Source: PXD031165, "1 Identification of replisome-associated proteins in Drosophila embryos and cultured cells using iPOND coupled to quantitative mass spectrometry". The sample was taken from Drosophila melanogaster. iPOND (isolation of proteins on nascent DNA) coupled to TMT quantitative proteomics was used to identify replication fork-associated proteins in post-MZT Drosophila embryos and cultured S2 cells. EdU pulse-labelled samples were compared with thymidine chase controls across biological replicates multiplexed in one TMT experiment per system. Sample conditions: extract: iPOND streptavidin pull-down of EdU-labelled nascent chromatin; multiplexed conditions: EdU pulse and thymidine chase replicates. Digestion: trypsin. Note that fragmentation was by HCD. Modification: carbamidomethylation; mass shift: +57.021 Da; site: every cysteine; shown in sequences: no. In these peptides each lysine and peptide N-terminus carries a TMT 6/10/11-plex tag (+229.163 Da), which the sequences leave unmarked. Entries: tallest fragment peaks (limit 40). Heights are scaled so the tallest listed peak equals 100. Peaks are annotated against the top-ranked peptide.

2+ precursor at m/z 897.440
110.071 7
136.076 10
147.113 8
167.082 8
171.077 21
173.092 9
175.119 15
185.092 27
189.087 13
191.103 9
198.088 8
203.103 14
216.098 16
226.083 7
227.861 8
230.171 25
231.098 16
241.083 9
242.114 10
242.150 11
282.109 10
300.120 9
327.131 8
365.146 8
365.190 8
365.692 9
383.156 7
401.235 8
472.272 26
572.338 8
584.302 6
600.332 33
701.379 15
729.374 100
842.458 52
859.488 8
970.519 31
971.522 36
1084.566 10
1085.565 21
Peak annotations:
  191.103 y2 +TA
  401.235 b2 +NG
  472.272 b3 +A
  600.332 b4 +Q
  729.374 b5 +E
  842.458 b6 +L
  970.519 b7 +Q
  1084.566 b8 +N
  173.092 y2-H2O
  572.338 a4
  701.379 a5
  171.077 int ST-H2O
  185.092 int TT-H2O
  189.087 int ST
  198.088 int NT-H2O
  203.103 int TT
  216.098 int NT
  231.098 int TE
  242.150 int LQ
  230.171 whole tag
  971.522 b7 M+1
What it could be: {"NGAQELQNTTTESTA": 0.99}
Modified residues: only the fixed ones
Molecular formula: C69[13C]4H121N20[15N]O31
Calculated mass: 1792.8642 Da
Source protein: LD37574p (yps, Q95RE4)
Protein positions: 338-352
Neutral mass: 1792.865 Da
Order not fixed by the main ion series: N1-G2, T9-S13, T14-A15